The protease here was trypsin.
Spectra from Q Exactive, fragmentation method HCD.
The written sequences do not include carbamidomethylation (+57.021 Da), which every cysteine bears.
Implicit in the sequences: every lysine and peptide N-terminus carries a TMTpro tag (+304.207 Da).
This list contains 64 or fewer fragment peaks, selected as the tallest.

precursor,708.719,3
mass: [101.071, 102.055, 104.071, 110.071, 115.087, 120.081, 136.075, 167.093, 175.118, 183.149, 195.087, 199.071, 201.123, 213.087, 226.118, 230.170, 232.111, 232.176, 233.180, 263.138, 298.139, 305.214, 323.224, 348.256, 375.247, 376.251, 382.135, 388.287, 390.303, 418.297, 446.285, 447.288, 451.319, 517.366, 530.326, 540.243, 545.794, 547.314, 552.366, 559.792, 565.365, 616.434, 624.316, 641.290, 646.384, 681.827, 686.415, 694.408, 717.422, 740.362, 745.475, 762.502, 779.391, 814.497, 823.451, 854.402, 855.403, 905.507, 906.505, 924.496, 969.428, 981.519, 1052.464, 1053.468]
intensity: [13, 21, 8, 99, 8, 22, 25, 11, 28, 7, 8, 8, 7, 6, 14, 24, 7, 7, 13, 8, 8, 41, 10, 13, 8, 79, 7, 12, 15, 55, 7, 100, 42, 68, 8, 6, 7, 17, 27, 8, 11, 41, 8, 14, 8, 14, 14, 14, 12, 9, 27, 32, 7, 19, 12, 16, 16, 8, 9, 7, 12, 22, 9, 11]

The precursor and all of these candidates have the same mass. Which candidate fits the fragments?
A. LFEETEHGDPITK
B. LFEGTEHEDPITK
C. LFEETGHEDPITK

C, sequence LFEETGHEDPITK. Count of matched b and y ions: 10 for A, 10 for B and 12 for C.

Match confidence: very high
Peak assignments: immonium E = 102.055; immonium H = 110.071; immonium F = 120.081; cleaved tag = 305.214; internal HED = 382.135; a1+ = 390.303; b1+ = 418.297; y1+ = 451.319; y2+ = 552.366; b7++ = 559.792; b2+ = 565.365; b8++ = 624.316; b9++ = 681.827; b3+ = 694.408; y4-NH3+ = 745.475; y4+ = 762.502; b4+ = 823.451; b5+ = 924.496; b6+ = 981.519